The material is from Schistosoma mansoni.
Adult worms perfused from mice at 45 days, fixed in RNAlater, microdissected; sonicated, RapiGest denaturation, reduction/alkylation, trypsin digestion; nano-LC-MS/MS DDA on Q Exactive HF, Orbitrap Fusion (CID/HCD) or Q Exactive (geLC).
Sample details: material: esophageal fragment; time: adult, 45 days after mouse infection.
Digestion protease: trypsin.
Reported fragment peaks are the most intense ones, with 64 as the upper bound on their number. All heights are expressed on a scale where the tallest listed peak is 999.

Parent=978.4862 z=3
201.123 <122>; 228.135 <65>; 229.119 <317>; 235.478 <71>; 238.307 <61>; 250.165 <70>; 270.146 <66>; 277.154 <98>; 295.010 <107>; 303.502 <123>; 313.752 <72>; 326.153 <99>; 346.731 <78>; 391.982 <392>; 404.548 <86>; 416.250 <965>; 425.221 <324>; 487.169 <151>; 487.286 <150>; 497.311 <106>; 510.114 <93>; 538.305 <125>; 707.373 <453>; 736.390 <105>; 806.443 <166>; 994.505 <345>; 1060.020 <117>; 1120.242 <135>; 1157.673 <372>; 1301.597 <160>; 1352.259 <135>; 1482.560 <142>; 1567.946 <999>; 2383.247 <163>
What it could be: {"EVVEPVTIMEC(cam)PPM(ox)VIVGMVGYAPTAK": "35%", "EVVEPVTIM(ox)EC(cam)PPMVIVGMVGYAPTAK": "25%"}
The fragments leave the site open.
Observed mass: 2932.437 Da
Matched peaks (top candidate): a2+ (201.123), b2+ (229.119), int. APT (270.146), y4+ (416.250), y5+ (487.286), y7+ (707.373), b7-H2O+ (736.390), y8+ (806.443), y10+ (994.505)